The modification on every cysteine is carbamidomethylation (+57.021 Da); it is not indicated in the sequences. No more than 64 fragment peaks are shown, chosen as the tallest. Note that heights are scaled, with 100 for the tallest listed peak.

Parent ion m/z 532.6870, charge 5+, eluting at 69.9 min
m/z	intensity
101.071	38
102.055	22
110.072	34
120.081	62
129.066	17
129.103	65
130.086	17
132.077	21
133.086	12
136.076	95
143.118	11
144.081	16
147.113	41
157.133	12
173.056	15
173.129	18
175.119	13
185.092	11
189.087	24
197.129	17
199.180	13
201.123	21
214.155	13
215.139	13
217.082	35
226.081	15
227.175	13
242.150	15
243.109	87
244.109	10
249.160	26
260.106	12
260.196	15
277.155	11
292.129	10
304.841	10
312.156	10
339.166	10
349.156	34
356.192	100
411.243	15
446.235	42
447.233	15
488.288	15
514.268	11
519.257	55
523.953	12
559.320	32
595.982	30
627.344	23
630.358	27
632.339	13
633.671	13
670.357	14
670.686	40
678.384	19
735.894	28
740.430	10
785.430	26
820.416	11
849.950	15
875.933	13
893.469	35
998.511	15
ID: NQIYIQLSEVDKTKEELTEHIK selected as M+1
Confidence in the match: 0.90
Chemical formula: C117H192N30O40
Monoisotopic mass: 2657.3912 Da
Matched intensity: 66%
Backbone bonds with an ion: 15 of 21
Stretches of unproven order: N1-Q2, K12-K14, T18-H20
Fragment annotation: 356.192 is b3, 136.076 is immonium Y, 243.109 is b2, 129.103 is y1-H2O, 519.257 is b4, 147.113 is y1, 101.071 is immonium Q, 217.082 is internal-SE, 893.469 is y15²⁺, 110.072 is immonium H, 595.982 is y15³⁺, 735.894 is y12²⁺, 785.430 is y13²⁺, 249.160 is internal-IY-CO, 189.087 is internal-SE-CO, 627.344 is y5, 102.055 is immonium E, 201.123 is internal-LS, 678.384 is y11²⁺, 173.129 is internal-LS-CO, 197.129 is internal-LT-H2O, 130.086 is y1-NH3, 849.950 is y14²⁺, 226.081 is b2-NH3, 242.150 is internal-QI, 998.511 is y8, 260.196 is y2, 214.155 is internal-QI-CO, 632.339 is b5, 215.139 is internal-LT, 633.671 is y16³⁺, 523.953 is y13³⁺, 277.155 is internal-IY, 339.166 is b3-NH3, 740.430 is y6

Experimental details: Sample origin: Homo sapiens. The digestion used trypsin. Fragmentation method: HCD.